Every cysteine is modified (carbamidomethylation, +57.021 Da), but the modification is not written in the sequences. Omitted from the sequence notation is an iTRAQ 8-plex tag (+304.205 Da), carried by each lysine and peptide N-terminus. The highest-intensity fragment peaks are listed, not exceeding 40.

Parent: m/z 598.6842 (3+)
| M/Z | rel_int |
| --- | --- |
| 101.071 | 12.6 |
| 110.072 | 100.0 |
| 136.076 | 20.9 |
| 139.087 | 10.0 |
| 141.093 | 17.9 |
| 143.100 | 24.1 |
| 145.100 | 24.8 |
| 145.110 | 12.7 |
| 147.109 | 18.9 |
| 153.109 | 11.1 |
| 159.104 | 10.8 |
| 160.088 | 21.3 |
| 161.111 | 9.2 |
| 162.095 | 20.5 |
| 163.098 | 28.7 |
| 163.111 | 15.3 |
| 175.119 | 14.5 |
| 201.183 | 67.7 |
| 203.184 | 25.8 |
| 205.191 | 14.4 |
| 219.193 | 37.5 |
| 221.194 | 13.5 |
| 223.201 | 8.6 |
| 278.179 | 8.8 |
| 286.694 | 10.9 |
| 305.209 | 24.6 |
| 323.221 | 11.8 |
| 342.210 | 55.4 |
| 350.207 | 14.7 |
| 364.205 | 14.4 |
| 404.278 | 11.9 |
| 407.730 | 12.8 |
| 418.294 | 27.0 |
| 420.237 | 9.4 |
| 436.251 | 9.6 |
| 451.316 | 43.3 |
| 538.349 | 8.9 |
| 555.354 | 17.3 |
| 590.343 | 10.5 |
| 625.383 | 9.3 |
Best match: LHQMIELSSK
Probability correct: 99%
Mods: only the fixed ones | Chemical formula: C65[13C]14H136N20[15N]2O22S | Theoretical neutral mass: 1793.0331 Da | Matched intensity: 38% | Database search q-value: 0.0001 | From protein: Heat shock 70 kDa protein 12A (HSPA12A, O43301) | Position in protein: 251-260 | Stretches of unproven order: I5-L7
Marked peaks: y1+ 451.316, y2+ 538.349, y3+ 625.383, b1+ 418.294, b2+ 555.354, b2++ 278.179, b3++ 342.210, b4++ 407.730, imm. Q 101.071, imm. H 110.072, cleaved tag 305.209

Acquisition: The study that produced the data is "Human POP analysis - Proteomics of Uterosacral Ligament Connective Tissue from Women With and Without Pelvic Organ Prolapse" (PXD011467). Sampled organism(s): Homo sapiens. Sample conditions: material: uterosacral ligament connective tissue. Digestion protease: trypsin. What were the spectra measured on? Q Exactive.